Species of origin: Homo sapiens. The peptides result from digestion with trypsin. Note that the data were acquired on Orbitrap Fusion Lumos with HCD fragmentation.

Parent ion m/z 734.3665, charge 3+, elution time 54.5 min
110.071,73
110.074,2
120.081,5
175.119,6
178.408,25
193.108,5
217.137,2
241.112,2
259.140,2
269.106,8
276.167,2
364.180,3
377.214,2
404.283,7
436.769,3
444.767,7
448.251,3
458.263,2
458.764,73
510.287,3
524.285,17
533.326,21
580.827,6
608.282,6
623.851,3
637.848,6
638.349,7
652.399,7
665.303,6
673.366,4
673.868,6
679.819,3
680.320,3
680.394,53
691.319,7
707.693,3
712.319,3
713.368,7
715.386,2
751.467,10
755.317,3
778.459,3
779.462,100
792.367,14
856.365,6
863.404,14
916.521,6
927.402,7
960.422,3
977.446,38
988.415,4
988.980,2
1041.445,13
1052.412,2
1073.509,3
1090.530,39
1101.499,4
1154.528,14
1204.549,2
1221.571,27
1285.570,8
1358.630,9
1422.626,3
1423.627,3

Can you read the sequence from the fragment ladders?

The precursor ion at m/z 734.3665 carries charge 3+, so its neutral mass is 2200.078 Da.

y ions read from the C-terminal end; the starting point is water plus a proton (19.018):
y1 175.119: +156.101 = R
y2 276.167: +101.048 = T
y3 377.214: +101.047 = T
y4 448.251: +71.037 = A
y5 608.282: +160.031 = C(+57.02)
y6 755.317: +147.035 = M(+15.99)
y7 856.365: +101.048 = T
y8 927.402: +71.037 = A
y9 1041.445: +114.043 = N
y10 1154.528: +113.083 = L/I
y11 1285.570: +131.042 = M
y12 1422.626: +137.056 = H
From the last y ion to the intact peptide (MH+): 778.46 = a stretch that the mass alone does not identify

In the b series, reading runs from the N-terminus and begins at a proton (1.007):
b1 404.283: +403.276 = V with the terminal +304.21
b2 533.326: +129.043 = E
b3 680.394: +147.068 = F
b4 779.462: +99.068 = V
b5 916.521: +137.059 = H

The matched peptide is [TMTpro]-VEFVHMLNATM[Oxidation]C[Carbamidomethyl]ATTR, calculated mass 2200.076 Da. Note that the steps do not separate L from I.

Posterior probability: 0.99
Peak labels: {"110.071": "H immonium", "120.081": "F immonium", "175.119": "y1+", "241.112": "internal HM-CO", "259.140": "y2-NH3+", "269.106": "internal HM", "276.167": "y2+", "377.214": "y3+", "404.283": "b1+", "448.251": "y4+", "458.764": "b5++", "524.285": "b6++", "533.326": "b2+", "580.827": "b7++", "608.282": "y5+", "637.848": "b8++", "638.349": "b8++ isotope", "652.399": "a3+", "673.366": "b9++", "673.868": "b9++ isotope", "680.394": "b3+", "691.319": "y6-CH4SO+", "751.467": "a4+", "755.317": "y6+", "779.462": "b4+", "792.367": "y7-CH4SO+", "856.365": "y7+", "863.404": "y8-CH4SO+", "916.521": "b5+", "927.402": "y8+", "977.446": "y9-CH4SO+", "1041.445": "y9+", "1090.530": "y10-CH4SO+", "1154.528": "y10+", "1221.571": "y11-CH4SO+", "1285.570": "y11+", "1358.630": "y12-CH4SO+", "1422.626": "y12+", "1423.627": "y12+ isotope"}